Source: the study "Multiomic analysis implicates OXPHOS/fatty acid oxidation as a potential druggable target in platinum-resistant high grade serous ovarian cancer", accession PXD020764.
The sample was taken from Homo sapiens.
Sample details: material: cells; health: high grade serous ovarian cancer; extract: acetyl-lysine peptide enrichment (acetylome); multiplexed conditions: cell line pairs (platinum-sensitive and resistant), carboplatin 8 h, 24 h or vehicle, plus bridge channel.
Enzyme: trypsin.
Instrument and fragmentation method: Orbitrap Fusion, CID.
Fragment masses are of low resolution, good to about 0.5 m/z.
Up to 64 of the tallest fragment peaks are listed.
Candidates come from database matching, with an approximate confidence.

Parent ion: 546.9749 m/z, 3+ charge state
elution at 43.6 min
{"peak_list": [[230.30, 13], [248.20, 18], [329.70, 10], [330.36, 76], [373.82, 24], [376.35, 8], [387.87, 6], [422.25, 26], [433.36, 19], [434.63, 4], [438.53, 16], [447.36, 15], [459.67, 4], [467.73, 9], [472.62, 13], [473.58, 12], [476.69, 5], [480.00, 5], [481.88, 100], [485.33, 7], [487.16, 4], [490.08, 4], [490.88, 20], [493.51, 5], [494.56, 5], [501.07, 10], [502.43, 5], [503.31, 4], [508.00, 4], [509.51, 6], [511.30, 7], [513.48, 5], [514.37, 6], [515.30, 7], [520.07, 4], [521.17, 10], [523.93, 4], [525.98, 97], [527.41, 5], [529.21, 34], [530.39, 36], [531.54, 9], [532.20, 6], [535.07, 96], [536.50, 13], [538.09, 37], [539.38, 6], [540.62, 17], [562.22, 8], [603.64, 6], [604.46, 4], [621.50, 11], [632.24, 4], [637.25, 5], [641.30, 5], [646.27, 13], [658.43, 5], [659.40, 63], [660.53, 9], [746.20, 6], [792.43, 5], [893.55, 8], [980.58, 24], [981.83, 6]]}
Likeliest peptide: [TMT6plex]-FSK[Acetyl]SATSPEGK[TMT6plex]
How sure: 0.99
Modifications: a TMT 6/10/11-plex tag on the N-terminus, acetylation on K3 and a TMT 6/10/11-plex tag on K11
Monoisotopic mass: 1637.9030 Da
Precursor error: -0.1 ppm
Source protein: Elongation factor 2 (EEF2, P13639)
Residues: 273-283
Measured neutral mass: 1637.903 Da
Annotated peaks: 330.36 is y4++ | 373.82 is y5++ | 376.35 is y1+ | 433.36 is y2+ | 438.53 is b6-H2O++ | 447.36 is b6++ | 481.88 is b7-H2O++ | 490.88 is b7++ | 530.39 is b8-H2O++ | 539.38 is b8++ | 562.22 is y3+ | 659.40 is y4+ | 660.53 is y4+ 13C | 792.43 is b5+ | 893.55 is b6+ | 980.58 is b7+